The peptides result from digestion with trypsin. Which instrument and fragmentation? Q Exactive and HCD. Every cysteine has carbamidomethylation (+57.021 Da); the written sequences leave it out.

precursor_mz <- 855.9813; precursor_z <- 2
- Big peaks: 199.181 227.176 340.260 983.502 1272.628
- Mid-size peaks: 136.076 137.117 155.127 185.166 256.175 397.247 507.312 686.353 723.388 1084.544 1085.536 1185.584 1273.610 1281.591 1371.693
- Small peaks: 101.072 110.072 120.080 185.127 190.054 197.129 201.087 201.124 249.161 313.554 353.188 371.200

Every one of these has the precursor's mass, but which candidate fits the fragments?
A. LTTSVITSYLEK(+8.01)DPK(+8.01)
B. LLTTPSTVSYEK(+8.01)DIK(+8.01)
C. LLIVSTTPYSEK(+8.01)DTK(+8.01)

Chosen: C (LLIVSTTPYSEK(+8.01)DTK(+8.01)). Count the b and y ions that match: 1 for A, 2 for B and 13 for C.

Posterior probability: 0.99
Ions assigned:
- y1+, 155.13
- y2+, 256.18
- y3+, 371.20
- y4+, 507.31
- y6+, 723.39
- y8+, 983.50
- y9+, 1084.54
- y10+, 1185.58
- y11+, 1272.63
- y12+, 1371.69
- y12++, 686.35
- b2+, 227.18
- b3+, 340.26
- y1-H2O+, 137.12
- y3-H2O+, 353.19
- a2+, 199.18
- Y immonium, 136.08